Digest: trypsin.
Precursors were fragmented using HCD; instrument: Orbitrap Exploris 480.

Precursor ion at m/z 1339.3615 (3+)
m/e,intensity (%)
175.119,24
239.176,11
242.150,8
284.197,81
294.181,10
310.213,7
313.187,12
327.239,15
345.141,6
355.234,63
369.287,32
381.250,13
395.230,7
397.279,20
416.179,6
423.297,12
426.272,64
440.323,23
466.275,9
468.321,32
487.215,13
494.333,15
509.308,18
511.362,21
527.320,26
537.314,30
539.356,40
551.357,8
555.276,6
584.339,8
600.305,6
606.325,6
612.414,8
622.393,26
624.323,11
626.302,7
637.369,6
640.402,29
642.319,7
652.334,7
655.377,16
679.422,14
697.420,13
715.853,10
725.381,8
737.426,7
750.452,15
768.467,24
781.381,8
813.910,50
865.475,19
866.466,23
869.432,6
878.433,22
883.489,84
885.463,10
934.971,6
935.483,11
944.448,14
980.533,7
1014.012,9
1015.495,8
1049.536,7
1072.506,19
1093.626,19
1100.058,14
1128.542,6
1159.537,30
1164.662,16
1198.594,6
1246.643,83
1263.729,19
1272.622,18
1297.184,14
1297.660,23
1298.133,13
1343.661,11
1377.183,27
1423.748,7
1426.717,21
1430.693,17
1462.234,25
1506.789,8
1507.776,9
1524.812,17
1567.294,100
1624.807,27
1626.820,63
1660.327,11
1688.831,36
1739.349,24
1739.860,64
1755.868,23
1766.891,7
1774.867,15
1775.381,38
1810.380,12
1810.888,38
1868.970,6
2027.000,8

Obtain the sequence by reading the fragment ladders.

The neutral mass is 4015.063 Da for the 3+ precursor at m/z 1339.3615.

Here is the y series, read from the C-terminus and starting from water plus a proton (19.018):
y1 175.119: +156.101 = R
y3 466.275: +291.156 = tentatively K + Y, order unknown
y4 537.314: +71.039 = A
y5 652.334: +115.020 = D
y6 781.381: +129.047 = E
y7 944.448: +163.067 = Y
y8 1015.495: +71.047 = A
y9 1072.506: +57.011 = G
y10 1159.537: +87.031 = S
y11 1272.622: +113.085 = L/I
y12 1343.661: +71.039 = A
y13 1430.693: +87.032 = S
y15 1626.820: +196.127 = tentatively P + V, order unknown
y16 1755.868: +129.048 = E
y17 1868.970: +113.102 = L/I
Subtracting the last y ion from MH+: 2147.10 = an unread stretch

With a proton (1.007) as the starting point, the b ladder from the N-terminus reads:
b? 284.197: +283.190 = an unread stretch
b? 397.279: +113.082 = L/I
b? 468.321: +71.042 = A
b? 539.356: +71.035 = A
b? 640.402: +101.046 = T
b? 697.420: +57.018 = G
b? 768.467: +71.047 = A
b? 883.489: +115.022 = D
b? 980.533: +97.044 = P
b? 1093.626: +113.093 = L/I
b? 1164.662: +71.036 = A
b? 1263.729: +99.067 = V
b? 1423.748: +160.019 = C(+57.02)
b? 1524.812: +101.064 = T

Given the precursor mass, the b ion at 1524.812 and the y ion at 1868.970 break bonds that are 623.30 apart: an unread stretch

Sequence with mass gaps: (283.190 Da)LAATGADPLAVC[Carbamidomethyl]T(623.30 Da)LE(196.127 Da)SALSGAYEDA(291.156 Da)R. Each L may be isoleucine.

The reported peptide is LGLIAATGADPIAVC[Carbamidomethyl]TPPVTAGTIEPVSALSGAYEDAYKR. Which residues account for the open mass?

283.190 Da is LGL, whose residues add up to 283.190.
623.30 Da is PPVTAGT, whose residues add up to 623.328.
196.127 Da is PV, whose residues add up to 196.121.
291.156 Da is YK, whose residues add up to 291.158.
Whole peptide: calculated 4015.061 Da, measured 4015.063.

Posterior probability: 99%
Explained peaks:
175.119  y(1)
466.275  y(3)
537.314  y(4)
652.334  y(5)
781.381  y(6)
944.448  y(7)
1015.495  y(8)
1072.506  y(9)
1159.537  y(10)
1272.622  y(11)
1343.661  y(12)
1430.693  y(13)
715.853  y(13)²⁺
1626.820  y(15)
813.910  y(15)²⁺
1755.868  y(16)
878.433  y(16)²⁺
1868.970  y(17)
934.971  y(17)²⁺
2027.000  y(19)
1014.012  y(19)²⁺
1049.536  y(20)²⁺
1100.058  y(21)²⁺
1246.643  y(24)²⁺
1297.184  y(25)²⁺
1377.183  y(26)²⁺
1426.717  y(27)²⁺
1462.234  y(28)²⁺
1567.294  y(30)²⁺
1624.807  y(31)²⁺
1660.327  y(32)²⁺
1688.831  y(33)²⁺
1739.349  y(34)²⁺
1774.867  y(35)²⁺
1810.380  y(36)²⁺
284.197  b(3)
397.279  b(4)
468.321  b(5)
539.356  b(6)
640.402  b(7)
697.420  b(8)
768.467  b(9)
883.489  b(10)
980.533  b(11)
1093.626  b(12)
1164.662  b(13)
1263.729  b(14)
1423.748  b(15)
1524.812  b(16)
869.432  y(16)-H2O²⁺
622.393  b(7)-H2O
679.422  b(8)-H2O
750.452  b(9)-H2O
865.475  b(10)-H2O
1506.789  b(16)-H2O
369.287  a(4)
440.323  a(5)
511.362  a(6)
294.181  internal PPV
345.141  internal TGAD
355.234  internal GLIA
381.250  internal PIAV
395.230  internal TPPV
1739.860  y(34)²⁺ isotope
1775.381  y(35)²⁺ isotope
1810.888  y(36)²⁺ isotope